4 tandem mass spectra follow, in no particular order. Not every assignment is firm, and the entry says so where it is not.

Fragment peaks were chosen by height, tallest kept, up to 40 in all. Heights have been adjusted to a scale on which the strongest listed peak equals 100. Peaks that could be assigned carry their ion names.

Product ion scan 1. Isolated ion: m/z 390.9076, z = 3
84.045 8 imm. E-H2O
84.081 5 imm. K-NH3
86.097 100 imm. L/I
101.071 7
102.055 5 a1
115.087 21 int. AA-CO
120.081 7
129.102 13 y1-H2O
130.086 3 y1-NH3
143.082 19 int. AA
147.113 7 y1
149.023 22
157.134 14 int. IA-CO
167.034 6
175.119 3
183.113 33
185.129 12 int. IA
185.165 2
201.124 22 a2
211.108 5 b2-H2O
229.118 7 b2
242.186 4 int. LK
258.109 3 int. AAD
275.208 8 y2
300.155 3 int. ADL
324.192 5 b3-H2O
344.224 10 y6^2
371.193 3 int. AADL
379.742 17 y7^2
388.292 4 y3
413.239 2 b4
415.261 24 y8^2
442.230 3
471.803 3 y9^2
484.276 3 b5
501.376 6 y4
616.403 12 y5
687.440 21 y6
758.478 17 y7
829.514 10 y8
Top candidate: EVIAAADLLKK
Estimated confidence: 99%
Error: -0.9 ppm
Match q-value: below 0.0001

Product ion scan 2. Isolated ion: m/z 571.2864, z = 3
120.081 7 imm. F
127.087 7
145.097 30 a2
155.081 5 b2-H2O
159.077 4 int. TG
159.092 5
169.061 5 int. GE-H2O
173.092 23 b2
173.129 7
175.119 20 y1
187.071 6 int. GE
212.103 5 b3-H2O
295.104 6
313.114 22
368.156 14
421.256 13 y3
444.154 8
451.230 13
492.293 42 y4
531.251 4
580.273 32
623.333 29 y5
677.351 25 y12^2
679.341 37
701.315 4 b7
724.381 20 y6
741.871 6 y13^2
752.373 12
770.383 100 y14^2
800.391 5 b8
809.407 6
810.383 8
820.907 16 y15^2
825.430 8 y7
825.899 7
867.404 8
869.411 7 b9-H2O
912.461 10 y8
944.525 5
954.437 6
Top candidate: ATGEGREVSTTMAFVR
Estimated confidence: 99%
Error: +0.8 ppm
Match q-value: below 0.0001

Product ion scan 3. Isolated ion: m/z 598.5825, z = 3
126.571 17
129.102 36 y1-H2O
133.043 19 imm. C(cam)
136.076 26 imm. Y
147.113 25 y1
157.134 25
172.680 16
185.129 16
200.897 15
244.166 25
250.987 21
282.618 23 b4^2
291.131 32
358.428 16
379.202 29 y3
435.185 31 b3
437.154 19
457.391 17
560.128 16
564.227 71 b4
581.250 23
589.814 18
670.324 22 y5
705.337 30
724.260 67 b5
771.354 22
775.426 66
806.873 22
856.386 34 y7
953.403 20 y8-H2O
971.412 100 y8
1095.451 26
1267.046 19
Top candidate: RM[+15.9949]MEC[+57.0215]VDGEYQTMK
Estimated confidence: 55%
Other candidates: RMM[+15.9949]EC[+57.0215]VDGEYQTMK - 45%

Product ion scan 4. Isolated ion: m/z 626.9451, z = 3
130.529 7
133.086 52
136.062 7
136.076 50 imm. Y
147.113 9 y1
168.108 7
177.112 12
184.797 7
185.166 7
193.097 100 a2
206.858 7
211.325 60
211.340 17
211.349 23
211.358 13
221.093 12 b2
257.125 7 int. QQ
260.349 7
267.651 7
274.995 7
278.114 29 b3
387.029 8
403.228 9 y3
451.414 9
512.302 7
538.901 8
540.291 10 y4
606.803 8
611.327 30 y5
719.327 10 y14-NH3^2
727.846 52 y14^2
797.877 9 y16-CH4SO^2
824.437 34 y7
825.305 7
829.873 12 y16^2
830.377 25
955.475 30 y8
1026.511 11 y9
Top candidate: GYGM[+15.9949]GDAGQAMNVAHQQK
Estimated confidence: 99%
Error: -0.7 ppm
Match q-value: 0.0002

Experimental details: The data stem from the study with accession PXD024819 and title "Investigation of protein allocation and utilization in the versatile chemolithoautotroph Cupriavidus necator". Organism(s): Cupriavidus necator H16. The study asks how the chemolithoautotroph Cupriavidus necator H16 allocates its proteome across growth conditions. Cells were grown in chemostats limited by fructose, formate, succinate or ammonium, with the dilution (growth) rate raised stepwise from 0.05 to 0.25 per hour. Steady-state proteomes were quantified label-free and used to constrain a resource balance analysis model. Digestion enzyme: trypsin. Instrument: Q Exactive HF; fragmentation: HCD.